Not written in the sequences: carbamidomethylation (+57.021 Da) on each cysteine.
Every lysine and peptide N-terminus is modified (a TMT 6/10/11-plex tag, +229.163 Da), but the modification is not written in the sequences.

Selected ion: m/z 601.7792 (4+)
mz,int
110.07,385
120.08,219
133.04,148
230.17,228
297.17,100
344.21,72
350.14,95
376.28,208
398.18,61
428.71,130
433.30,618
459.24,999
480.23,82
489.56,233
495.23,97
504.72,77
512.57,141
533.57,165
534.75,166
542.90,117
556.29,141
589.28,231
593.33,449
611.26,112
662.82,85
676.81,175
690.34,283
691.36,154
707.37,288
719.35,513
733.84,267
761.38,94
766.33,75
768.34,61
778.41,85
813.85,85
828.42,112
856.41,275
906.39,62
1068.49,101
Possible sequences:
1) NDPYHPDHFNCANCGK 0.99
Mods: only the fixed ones
Monoisotopic mass: 2403.0890 Da
Cleavages seen: 13 of 15
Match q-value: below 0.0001
Source protein: LIM and senescent cell antigen-like-containing domain protein (LIMS1, A0ABI7VZI8)
Measured neutral mass: 2403.088 Da
Order taken from the database: P6-D7, H8-F9
Ion assignments:
110.07,immonium H
120.08,immonium F
133.04,immonium C(cam)
230.17,cleaved tag
297.17,y3^2
344.21,b1
350.14,int HPD
376.28,y1
398.18,int PYH
428.71,b5^2
433.30,y2
459.24,b2
489.56,b10^3
495.23,int PYHP
534.75,b7^2
542.90,b11^3
556.29,b3
593.33,y3
611.26,int PDHFN
676.81,b9^2
690.34,y4-NH3
691.36,a4
707.37,y4
719.35,b4
733.84,b10^2
761.38,y5-NH3
766.33,y11-NH3^2
778.41,y5
813.85,b11^2
828.42,a5
856.41,b5
906.39,b13^2
1068.49,b7

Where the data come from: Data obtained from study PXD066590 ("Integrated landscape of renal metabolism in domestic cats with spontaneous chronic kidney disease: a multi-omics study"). Sample organism: Felis catus. enzyme=trypsin. The data come from Orbitrap Fusion Lumos.